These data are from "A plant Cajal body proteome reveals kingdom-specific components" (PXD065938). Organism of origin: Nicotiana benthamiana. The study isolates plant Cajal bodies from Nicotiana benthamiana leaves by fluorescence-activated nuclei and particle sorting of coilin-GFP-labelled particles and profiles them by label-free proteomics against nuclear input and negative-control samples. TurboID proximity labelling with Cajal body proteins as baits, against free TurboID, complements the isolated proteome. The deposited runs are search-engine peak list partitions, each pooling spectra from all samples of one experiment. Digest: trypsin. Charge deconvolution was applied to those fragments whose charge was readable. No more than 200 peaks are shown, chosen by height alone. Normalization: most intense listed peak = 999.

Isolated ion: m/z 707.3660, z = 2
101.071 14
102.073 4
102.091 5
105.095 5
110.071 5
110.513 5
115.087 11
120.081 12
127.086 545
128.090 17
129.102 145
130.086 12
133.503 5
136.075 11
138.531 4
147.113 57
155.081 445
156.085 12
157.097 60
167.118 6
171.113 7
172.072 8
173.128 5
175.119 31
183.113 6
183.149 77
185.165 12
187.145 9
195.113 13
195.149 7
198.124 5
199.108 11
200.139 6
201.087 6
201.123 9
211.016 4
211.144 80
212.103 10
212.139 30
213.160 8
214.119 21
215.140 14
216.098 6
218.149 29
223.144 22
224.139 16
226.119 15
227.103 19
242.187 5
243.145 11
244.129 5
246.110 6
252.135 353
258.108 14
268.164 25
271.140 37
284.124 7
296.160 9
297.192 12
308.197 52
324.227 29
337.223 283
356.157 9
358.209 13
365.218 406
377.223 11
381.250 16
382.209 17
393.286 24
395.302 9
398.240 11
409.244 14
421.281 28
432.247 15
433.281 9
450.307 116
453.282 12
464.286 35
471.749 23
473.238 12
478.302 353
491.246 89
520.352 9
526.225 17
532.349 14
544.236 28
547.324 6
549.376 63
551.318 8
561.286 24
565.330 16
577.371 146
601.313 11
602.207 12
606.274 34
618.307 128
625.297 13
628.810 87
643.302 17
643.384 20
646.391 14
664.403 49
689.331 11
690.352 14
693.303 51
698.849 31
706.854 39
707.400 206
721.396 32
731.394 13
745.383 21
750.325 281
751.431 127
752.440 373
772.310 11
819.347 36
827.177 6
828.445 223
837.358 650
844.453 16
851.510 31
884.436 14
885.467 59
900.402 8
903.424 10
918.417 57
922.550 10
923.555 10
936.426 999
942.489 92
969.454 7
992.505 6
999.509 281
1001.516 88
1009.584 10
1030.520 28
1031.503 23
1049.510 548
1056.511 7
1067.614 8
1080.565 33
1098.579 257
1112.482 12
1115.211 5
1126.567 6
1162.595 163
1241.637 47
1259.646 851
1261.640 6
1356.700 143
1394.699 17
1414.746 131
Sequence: GPPLIVSGSDDGTAK (0.99)
Intensity explained: 69%
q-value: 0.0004
Observed mass: 1412.717 Da
Order not shown by the fragments: D11-T13
Assignments: {"936.426": "y10", "1259.646": "y13", "837.358": "y9", "1049.510": "y11", "127.086": "a2", "155.081": "b2", "365.218": "b4", "252.135": "b3", "478.302": "b5", "337.223": "a4", "750.325": "y8", "1162.595": "y12", "577.371": "b6", "129.102": "y1-H2O", "1356.700": "y14", "450.307": "a5", "491.246": "y5", "211.144": "internal PL", "183.149": "internal PL-CO", "549.376": "a6", "147.113": "y1", "918.417": "y10-H2O", "308.197": "internal PPL", "693.303": "y7", "664.403": "b7", "1241.637": "y13-H2O", "819.347": "y9-H2O", "606.274": "y6", "698.849": "precursor-NH3^2+", "324.227": "internal PLI", "218.149": "y2", "421.281": "internal PPLI", "1031.503": "y11-H2O", "128.090": "a2 iso1", "224.139": "a3", "226.119": "internal VSG-H2O", "646.391": "b7-H2O", "195.113": "internal PP", "358.209": "y4-H2O", "473.238": "y5-H2O", "156.085": "b2 iso1", "130.086": "y1-NH3", "185.165": "internal IV-CO", "201.123": "y2-NH3", "520.352": "internal PPLIV", "213.160": "internal IV", "167.118": "internal PP-CO", "200.139": "y2-H2O", "244.129": "internal VSG"}